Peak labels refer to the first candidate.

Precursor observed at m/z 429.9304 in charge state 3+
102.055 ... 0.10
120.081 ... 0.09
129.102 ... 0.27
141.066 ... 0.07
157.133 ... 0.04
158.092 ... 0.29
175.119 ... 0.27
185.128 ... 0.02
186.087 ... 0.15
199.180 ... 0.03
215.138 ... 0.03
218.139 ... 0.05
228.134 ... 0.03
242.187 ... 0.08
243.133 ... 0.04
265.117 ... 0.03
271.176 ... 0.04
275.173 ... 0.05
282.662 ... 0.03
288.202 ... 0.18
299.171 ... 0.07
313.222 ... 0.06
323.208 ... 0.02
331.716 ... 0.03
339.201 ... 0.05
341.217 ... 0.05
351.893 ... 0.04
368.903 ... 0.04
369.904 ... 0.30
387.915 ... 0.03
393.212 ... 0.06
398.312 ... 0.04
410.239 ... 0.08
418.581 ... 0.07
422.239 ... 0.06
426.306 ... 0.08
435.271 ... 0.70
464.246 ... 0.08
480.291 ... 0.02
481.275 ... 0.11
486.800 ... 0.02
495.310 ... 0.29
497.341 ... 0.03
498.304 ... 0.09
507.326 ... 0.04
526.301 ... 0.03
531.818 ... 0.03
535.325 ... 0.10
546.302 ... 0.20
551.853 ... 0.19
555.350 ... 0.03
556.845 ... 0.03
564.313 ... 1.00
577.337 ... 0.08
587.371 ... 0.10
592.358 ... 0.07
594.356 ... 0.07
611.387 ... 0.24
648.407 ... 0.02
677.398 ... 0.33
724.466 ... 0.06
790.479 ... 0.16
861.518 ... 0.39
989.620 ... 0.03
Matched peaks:
imm E 102.06
imm F 120.08
internal AL-28 157.13
a2 158.09
y1 175.12
internal AL 185.13
b2 186.09
internal LE-28 215.14
y3^2 218.14
internal LK 242.19
internal LE 243.13
a3 271.18
y4^2 282.66
y2 288.20
b3 299.17
internal ALK 313.22
y5^2 339.20
b4-17 410.24
internal LKAL 426.31
y3 435.27
b5-18 480.29
b5-17 481.28
y8-17^2 486.80
y8^2 495.31
b5 498.30
y4-18 546.30
y9^2 551.85
y4 564.31
y10^2 587.37
b6-17 594.36
b6 611.39
y5 677.40
b7 724.47
y6 790.48
y7 861.52
y8 989.62
First choice: NALKALLEFLR
Confidence in the match: confident, 99%
PTMs: none
Molecular formula: C60H102N16O15
Monoisotopic mass: 1286.7711 Da
Error: -1.3 ppm
Explained intensity: 77%
Cleavages seen: 10 of 10
Measured neutral mass: 1286.769 Da
Order not shown by the fragments: none

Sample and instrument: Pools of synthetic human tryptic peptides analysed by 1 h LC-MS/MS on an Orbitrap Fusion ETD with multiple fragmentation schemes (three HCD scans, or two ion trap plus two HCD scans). Sample details: run type: standard. The data were collected using HCD fragmentation. Sample: chemically synthesised peptides.